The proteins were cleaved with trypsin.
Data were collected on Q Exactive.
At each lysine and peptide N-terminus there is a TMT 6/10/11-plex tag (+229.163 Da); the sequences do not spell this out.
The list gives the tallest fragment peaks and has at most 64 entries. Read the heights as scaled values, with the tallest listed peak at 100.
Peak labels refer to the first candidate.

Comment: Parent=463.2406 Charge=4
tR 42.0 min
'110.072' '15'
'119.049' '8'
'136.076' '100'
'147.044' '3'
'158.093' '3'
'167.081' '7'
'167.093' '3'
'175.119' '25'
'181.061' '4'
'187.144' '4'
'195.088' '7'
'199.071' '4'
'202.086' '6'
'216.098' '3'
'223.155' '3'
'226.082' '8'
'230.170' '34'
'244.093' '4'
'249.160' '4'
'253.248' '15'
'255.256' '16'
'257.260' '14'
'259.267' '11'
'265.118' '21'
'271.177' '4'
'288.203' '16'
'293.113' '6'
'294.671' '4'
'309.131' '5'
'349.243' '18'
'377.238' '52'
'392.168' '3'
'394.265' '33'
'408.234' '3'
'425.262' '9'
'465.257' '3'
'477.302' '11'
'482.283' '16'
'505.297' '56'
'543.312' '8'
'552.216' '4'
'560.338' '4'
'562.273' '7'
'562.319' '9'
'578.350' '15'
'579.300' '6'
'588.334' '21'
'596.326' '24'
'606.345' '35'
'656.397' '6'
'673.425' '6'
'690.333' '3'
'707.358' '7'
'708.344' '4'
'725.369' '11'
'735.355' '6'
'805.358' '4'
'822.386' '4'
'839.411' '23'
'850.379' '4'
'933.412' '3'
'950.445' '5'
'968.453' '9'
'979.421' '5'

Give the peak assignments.
175.119 is y1, 288.203 is y2, 425.262 is y3, 482.283 is y4, 596.326 is y5, 725.369 is y6, 839.411 is y7, 968.453 is y8, 377.238 is b1, 505.297 is b2, 606.345 is b3, 158.093 is y1-NH3, 271.177 is y2-NH3, 408.234 is y3-NH3, 465.257 is y4-NH3, 579.300 is y5-NH3, 707.358 is y6-H2O, 708.344 is y6-NH3, 822.386 is y7-NH3, 950.445 is y8-H2O, 588.334 is b3-H2O, 349.243 is a1, 477.302 is a2, 578.350 is a3, 167.093 is int. GH-CO, 195.088 is int. GH, 216.098 is int. EN-CO, 226.082 is int. EN-H2O, 244.093 is int. EN, 265.118 is int. YE-CO, 293.113 is int. YE, 309.131 is int. NGH, 110.072 is immonium H, 136.076 is immonium Y, 230.170 is cleaved tag

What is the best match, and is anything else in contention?
FQTLYENENGHIR
Estimated probability: 99%

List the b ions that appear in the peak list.
b1, b2 and b3.

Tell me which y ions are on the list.
y1, y2, y3, y4, y5, y6, y7 and y8.

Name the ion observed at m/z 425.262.
The ion at m/z 425.262 is y3, corresponding to the last 3 residues (HIR), charge 1+.

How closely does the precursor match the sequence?
The m/z calculates to 463.2403, so the error is +0.6 ppm.